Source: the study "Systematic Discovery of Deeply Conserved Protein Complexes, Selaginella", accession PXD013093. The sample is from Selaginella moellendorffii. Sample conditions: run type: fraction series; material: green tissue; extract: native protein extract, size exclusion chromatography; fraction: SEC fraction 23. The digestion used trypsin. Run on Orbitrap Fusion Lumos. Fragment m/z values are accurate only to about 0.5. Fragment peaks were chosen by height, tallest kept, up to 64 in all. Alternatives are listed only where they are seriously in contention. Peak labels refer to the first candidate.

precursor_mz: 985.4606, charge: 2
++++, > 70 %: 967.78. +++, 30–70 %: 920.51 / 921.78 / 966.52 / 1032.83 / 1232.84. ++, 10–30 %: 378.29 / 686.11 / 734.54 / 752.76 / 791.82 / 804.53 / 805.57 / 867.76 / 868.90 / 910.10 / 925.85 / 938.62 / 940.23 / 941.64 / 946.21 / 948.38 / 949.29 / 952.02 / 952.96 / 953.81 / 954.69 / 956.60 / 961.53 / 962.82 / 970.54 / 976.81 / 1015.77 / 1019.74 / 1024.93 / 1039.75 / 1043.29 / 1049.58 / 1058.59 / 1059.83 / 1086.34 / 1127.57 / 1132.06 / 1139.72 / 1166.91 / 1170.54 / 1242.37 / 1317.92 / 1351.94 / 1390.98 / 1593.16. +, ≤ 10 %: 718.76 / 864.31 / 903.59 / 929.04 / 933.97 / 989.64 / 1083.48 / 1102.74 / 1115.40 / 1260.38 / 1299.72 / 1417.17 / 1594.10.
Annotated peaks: 378.29 is y4 | 804.53 is y8 | 903.59 is y9 | 1032.83 is y10 | 1232.84 is y12 | 938.62 is b9 | 1166.91 is b11 | 1390.98 is b13 | 920.51 is b9-H2O | 1049.58 is b10-H2O | 976.81 is p-H2O^2 | 805.57 is y8 M+1
Best candidate: ASLVDDHTVEVSHSDGSSK, 0.90
Modifications: none | Elemental formula: C80H128N24O34 | Theoretical neutral mass: 1968.9025 Da | Matched intensity: 22% | Bond coverage: 6 of 18